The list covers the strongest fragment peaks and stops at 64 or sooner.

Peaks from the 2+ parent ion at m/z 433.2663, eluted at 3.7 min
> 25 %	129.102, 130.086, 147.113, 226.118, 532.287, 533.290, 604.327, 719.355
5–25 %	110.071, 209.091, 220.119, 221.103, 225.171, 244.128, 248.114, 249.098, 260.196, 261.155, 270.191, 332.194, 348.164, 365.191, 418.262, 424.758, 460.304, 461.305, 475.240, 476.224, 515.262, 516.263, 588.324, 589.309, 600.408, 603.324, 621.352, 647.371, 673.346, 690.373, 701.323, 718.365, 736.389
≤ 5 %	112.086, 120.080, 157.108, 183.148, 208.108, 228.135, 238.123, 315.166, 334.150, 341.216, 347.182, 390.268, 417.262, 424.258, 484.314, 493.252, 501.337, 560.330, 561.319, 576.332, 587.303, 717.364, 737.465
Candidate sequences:
- QHVQILK 0.99
PTMs: none | Formula: C39H68N12O10 | Bonds covered: 6 of 6 | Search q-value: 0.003 | Observed mass: 864.518 Da
Peak labels:
| m/z | ion |
|---|---|
| 129.10 | y1-18 |
| 147.11 | y1 |
| 130.09 | y1-17 |
| 476.22 | b4-17 |
| 249.10 | b2-17 |
| 475.24 | b4-18 |
| 588.32 | b5-18 |
| 260.20 | y2 |
| 348.16 | b3-17 |
| 248.11 | b2-18 |
| 589.31 | b5-17 |
| 600.41 | y5 |
| 365.19 | b3 |
| 110.07 | immonium H |
| 737.47 | y6 |
| 347.18 | b3-18 |
| 424.26 | precursor-18(2+) |
| 341.22 | internal VQI |
| 501.34 | y4 |
| 484.31 | y4-17 |
| 238.12 | b4-18(2+) |
| 493.25 | b4 |

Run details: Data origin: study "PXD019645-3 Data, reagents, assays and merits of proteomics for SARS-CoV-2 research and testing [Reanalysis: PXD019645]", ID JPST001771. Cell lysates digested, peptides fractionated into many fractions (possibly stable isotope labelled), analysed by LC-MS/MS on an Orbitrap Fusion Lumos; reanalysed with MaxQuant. Sample conditions: material: cells. The digestion used trypsin. Instrument of acquisition: Orbitrap Fusion Lumos.